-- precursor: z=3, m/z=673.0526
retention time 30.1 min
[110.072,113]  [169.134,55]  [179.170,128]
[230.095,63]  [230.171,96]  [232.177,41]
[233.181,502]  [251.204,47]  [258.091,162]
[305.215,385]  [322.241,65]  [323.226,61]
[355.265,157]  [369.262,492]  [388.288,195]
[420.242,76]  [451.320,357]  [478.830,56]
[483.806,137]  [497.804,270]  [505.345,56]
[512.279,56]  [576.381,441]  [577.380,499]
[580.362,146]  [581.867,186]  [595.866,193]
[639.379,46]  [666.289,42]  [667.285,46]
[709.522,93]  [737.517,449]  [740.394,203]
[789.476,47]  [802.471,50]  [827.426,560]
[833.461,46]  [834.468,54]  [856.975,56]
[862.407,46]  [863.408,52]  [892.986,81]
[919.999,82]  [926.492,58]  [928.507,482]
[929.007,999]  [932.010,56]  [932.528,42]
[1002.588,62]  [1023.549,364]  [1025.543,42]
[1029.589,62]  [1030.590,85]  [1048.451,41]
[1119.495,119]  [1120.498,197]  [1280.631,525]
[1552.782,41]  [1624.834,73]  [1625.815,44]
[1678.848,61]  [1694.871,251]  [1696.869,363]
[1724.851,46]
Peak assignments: 451.320: y1 +K(tmtpro), 580.362: y2 +E, 740.394: y3 +C(cam), 827.426: y4 +S, 926.492: y5 +V, 1023.549: y6 +P, 512.279: y6++, 1280.631: y8 +PC(cam), 737.517: b1 +(tmtpro)-K(tmtpro), 369.262: b1++, 497.804: b3++ +PC(cam), 595.866: b5++ +PV, 639.379: b6++ +S, 709.522: a1, 305.215: tag ion
Sequence: (tmtpro)-K(tmtpro)PC(cam)PVSC(cam)EK(tmtpro)
How sure: high
Modified residues: a TMTpro tag on the N-terminus, a TMTpro tag on K1, carbamidomethylation on C3, carbamidomethylation on C7 and a TMTpro tag on K9 | Explained intensity: 38% | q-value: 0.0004 | Organism: Homo sapiens | Order taken from the database: P2-C3

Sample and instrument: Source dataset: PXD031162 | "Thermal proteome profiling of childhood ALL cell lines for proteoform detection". This one is from Homo sapiens. Recorded for this sample: material: cells; health: childhood B cell precursor acute lymphoblastic leukemia; extract: soluble protein after heat treatment; fraction: 55. Protein digestion was performed with trypsin. The spectra come from Q Exactive HF, and fragmentation was by HCD.